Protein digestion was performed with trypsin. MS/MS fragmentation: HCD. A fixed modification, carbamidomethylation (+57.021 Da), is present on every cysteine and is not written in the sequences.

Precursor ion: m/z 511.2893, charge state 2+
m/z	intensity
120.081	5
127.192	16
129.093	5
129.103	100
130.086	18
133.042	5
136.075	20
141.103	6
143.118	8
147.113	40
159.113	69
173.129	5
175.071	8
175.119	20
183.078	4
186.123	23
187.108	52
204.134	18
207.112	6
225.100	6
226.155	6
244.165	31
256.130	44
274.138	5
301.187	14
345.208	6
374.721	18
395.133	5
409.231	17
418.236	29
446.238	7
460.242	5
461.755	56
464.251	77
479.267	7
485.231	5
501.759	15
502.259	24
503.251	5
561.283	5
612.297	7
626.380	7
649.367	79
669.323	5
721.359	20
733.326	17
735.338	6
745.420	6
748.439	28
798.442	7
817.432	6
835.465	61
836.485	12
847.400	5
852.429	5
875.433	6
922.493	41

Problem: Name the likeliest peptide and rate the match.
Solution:
- VSSVGKPYGK | 99%

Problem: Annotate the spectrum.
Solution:
* 129.103 = y1-H2O
* 649.367 = y6
* 464.251 = y4
* 159.113 = a2
* 835.465 = y8
* 461.755 = y9^2+
* 187.108 = b2
* 256.130 = b3-H2O
* 922.493 = y9
* 147.113 = y1
* 418.236 = y8^2+
* 748.439 = y7
* 186.123 = y2-H2O
* 136.075 = Imm-Y
* 204.134 = y2
* 130.086 = y1-NH3
* 374.721 = y7^2+
* 409.231 = y8-H2O^2+
* 175.071 = internal SS
* 446.238 = y4-H2O
* 226.155 = internal KP
* 274.138 = b3

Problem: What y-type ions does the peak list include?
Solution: y1, y2, y4, y6, y7, y8 and y9.

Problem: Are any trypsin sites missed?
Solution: None.

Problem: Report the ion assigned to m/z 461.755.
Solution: m/z 461.755 is identified as y9^2+, representing the last 9 residues (SSVGKPYGK), charge 2+.

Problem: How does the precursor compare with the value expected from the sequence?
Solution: We calculate m/z 511.2875, so the error is +3.6 ppm.